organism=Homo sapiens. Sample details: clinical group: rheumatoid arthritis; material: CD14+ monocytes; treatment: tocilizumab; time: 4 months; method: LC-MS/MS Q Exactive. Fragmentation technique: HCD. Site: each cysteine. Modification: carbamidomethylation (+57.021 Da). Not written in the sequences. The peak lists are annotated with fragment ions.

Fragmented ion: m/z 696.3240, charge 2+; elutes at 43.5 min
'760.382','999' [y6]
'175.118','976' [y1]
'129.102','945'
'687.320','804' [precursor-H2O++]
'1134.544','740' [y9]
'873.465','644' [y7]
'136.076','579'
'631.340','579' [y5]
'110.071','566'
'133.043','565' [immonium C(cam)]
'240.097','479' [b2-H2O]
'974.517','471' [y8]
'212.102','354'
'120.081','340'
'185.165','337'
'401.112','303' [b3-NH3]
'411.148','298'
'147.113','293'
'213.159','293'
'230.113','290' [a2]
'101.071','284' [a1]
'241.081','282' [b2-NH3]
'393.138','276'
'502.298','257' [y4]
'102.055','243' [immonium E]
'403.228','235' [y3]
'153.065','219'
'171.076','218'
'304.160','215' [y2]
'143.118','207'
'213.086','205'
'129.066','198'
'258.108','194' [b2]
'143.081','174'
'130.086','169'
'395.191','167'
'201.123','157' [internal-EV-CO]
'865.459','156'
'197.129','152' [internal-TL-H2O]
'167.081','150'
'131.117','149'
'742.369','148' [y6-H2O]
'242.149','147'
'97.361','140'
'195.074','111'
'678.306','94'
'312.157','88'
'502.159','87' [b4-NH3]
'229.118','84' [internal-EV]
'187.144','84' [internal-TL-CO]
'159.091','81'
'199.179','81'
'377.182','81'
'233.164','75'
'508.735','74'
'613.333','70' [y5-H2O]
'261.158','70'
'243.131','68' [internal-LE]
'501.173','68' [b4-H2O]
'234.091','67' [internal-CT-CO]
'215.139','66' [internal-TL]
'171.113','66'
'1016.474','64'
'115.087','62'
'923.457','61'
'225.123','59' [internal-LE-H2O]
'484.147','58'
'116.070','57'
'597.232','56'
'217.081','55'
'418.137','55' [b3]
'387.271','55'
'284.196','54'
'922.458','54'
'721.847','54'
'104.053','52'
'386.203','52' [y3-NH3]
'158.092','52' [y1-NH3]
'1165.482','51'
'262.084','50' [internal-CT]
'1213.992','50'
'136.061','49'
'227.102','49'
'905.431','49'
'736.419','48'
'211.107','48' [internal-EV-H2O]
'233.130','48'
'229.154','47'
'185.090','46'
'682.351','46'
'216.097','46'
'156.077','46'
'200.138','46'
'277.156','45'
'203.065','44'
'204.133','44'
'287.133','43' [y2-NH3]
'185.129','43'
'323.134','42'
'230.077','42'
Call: QECTLEEVVER
How sure: 99%
Modified residues: only the fixed ones; Chemical formula: C56H94N16O23S; Calculated monoisotopic mass: 1390.6398 Da; Precursor error: -4.6 ppm; Bond coverage: 9 of 10; Species: Homo sapiens; Neutral mass: 1390.633 Da